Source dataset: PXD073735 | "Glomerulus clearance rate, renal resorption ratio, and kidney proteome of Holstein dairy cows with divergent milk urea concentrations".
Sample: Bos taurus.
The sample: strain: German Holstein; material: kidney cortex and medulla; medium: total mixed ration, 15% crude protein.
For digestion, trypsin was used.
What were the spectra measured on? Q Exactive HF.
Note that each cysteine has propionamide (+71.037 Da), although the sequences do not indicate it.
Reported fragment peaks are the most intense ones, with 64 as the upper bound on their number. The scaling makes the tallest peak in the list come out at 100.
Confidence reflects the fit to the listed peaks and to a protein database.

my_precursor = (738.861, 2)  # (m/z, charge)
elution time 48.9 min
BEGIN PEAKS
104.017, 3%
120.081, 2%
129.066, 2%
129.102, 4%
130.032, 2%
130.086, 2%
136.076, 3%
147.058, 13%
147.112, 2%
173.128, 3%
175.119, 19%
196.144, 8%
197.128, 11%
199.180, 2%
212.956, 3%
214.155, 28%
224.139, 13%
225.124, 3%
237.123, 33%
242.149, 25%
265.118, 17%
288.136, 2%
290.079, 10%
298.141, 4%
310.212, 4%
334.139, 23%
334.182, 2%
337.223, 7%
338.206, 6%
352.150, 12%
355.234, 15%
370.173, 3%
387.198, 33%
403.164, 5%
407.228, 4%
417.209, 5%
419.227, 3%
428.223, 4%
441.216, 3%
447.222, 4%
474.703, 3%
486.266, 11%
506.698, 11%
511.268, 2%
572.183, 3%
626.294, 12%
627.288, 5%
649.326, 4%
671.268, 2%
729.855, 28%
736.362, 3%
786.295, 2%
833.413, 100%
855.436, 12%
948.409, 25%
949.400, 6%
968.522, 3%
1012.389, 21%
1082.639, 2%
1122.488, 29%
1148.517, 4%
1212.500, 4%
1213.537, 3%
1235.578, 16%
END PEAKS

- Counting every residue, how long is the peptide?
  It has 12 residues.

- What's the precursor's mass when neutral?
  Computed: 1475.707 Da. Method: (m/z − 1.00728) × 2.

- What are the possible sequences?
  QLICDPSYVPDR
Confidence in the match: 99%
Other candidates: none found

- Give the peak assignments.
  m/z 136.076: imm Y
m/z 175.119: y1
m/z 197.128: internal-VP
m/z 214.155: a2
m/z 224.139: b2-H2O
m/z 225.124: b2-NH3
m/z 242.149: b2
m/z 288.136: internal-IC
m/z 290.079: internal-CD
m/z 337.223: b3-H2O
m/z 338.206: b3-NH3
m/z 355.234: b3
m/z 370.173: y3-NH3
m/z 387.198: y3
m/z 403.164: internal-ICD
m/z 417.209: y7^2
m/z 447.222: internal-PSYV
m/z 486.266: y4
m/z 511.268: b4-H2O
m/z 626.294: b5-H2O
m/z 649.326: y5
m/z 729.855: precursor-H2O^2
m/z 736.362: y6
m/z 833.413: y7
m/z 1122.488: y9
m/z 1235.578: y10

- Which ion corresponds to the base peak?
  Ion: y7. m/z: 833.413. Corresponds to the last 7 residues (PSYVPDR), charge 1+.

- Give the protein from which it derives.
  Rab GDP dissociation inhibitor alpha (GDI1, P21856), residues 279 to 290.